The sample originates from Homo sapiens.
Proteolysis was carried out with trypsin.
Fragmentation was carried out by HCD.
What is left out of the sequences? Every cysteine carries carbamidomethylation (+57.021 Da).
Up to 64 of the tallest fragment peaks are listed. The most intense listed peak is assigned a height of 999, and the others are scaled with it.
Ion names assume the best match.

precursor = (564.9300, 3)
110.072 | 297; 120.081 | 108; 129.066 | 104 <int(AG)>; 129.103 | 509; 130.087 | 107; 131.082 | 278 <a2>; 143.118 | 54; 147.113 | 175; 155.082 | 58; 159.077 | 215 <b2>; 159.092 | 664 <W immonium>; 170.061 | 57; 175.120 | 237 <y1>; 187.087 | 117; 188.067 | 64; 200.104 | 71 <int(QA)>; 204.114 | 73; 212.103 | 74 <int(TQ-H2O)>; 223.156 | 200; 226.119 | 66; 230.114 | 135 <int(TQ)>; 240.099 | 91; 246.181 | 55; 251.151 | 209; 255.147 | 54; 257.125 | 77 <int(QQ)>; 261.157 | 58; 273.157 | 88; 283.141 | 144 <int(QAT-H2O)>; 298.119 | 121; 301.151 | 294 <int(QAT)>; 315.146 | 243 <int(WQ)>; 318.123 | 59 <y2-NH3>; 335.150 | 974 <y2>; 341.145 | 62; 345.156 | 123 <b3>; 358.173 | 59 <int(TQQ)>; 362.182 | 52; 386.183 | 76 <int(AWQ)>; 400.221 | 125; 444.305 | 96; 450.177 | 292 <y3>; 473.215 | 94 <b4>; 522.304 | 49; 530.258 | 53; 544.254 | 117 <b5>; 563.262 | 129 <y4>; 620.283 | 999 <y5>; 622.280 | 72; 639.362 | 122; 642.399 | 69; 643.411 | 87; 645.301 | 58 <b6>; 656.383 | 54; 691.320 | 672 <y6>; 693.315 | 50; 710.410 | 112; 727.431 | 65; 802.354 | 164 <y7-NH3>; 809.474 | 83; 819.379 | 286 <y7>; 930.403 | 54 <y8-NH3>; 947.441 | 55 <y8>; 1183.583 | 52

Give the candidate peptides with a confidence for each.
SAWQATTQQAGLDCR [secure, 99%]

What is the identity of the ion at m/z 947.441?
m/z 947.441 corresponds to y8, i.e. the last 8 residues (QQAGLDCR), charge 1+.

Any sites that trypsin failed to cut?
No missed sites.